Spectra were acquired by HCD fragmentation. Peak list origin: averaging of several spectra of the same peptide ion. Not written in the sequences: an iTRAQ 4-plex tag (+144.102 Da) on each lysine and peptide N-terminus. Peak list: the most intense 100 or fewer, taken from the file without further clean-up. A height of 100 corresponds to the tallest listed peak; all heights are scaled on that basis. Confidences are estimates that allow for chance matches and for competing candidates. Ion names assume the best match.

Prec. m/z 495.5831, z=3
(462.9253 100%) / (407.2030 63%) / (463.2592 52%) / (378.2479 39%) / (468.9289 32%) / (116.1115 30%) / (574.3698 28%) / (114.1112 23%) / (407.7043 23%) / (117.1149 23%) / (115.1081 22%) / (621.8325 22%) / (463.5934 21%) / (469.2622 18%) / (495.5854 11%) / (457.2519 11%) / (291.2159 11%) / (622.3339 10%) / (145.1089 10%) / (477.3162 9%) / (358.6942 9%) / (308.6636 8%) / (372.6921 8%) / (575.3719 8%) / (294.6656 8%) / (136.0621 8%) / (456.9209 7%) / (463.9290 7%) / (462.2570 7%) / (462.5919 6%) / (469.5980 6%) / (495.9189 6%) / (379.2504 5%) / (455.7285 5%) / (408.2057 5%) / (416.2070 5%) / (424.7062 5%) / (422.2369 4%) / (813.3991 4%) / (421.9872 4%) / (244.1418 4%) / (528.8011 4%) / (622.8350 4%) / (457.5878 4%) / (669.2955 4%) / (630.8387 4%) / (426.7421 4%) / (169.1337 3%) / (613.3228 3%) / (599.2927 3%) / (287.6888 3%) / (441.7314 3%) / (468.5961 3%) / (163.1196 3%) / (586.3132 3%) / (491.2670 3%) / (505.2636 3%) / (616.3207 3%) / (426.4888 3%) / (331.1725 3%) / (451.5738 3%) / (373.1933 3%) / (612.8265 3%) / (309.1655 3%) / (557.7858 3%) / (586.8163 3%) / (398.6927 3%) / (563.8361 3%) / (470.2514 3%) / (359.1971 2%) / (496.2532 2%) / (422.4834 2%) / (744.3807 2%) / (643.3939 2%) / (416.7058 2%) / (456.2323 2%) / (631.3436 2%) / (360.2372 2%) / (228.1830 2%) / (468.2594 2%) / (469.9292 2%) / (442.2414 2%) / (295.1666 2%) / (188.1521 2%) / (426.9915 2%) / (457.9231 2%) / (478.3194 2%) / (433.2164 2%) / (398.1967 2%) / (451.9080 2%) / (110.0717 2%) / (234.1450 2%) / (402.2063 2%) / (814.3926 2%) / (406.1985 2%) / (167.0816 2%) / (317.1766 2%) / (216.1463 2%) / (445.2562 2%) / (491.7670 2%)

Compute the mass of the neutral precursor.
1483.727 Da, the result of (m/z minus 1.00728) times 3.

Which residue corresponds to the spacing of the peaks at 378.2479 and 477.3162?
Subtraction gives 99.0683, which matches the residue mass of valine (V) (99.0684).

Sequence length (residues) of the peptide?
It has 10 residues.

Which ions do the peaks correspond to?
y1: 291.2159
y2: 378.2479
y3: 477.3162
y4: 574.3698
y4(2+): 287.6888
b1: 216.1463
b2: 331.1725
b3(2+): 244.1418
b4: 616.3207
b4(2+): 308.6636
b5: 744.3807
b5(2+): 372.6921
y2-H2O: 360.2372
y5-H3PO4: 643.3939
y8-H3PO4(2+): 528.8011
y9-H3PO4(2+): 586.3132
b3-NH3: 470.2514
b4-NH3: 599.2927
b6-H3PO4: 813.3991
b6-H3PO4(2+): 407.2030
b7-H3PO4(2+): 455.7285
b8-H3PO4(2+): 505.2636
a1: 188.1521
prec-H3PO4(3+): 462.9253
prec(3+): 495.5854
cleaved tag: 145.1089
tag reporter: 114.1112
tag reporter: 115.1081
tag reporter: 116.1115
tag reporter: 117.1149
b4(2+) 13C: 309.1655
b5(2+) 13C: 373.1933
y2 13C: 379.2504
b6-H3PO4(2+) 13C: 407.7043
b6-H3PO4(2+) 13C2: 408.2057
b7-H3PO4(2+) 13C: 456.2323
prec-H3PO4(3+) 13C: 463.2592
prec-H3PO4(3+) 13C2: 463.5934
prec-H3PO4(3+) 13C3: 463.9290
y3 13C: 478.3194
prec(3+) 13C: 495.9189
prec(3+) 13C2: 496.2532
y4 13C: 575.3719
y9-H3PO4(2+) 13C: 586.8163
b6-H3PO4 13C: 814.3926

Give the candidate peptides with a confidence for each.
ADREQS[Phospho]PVSK
Conf.: 99%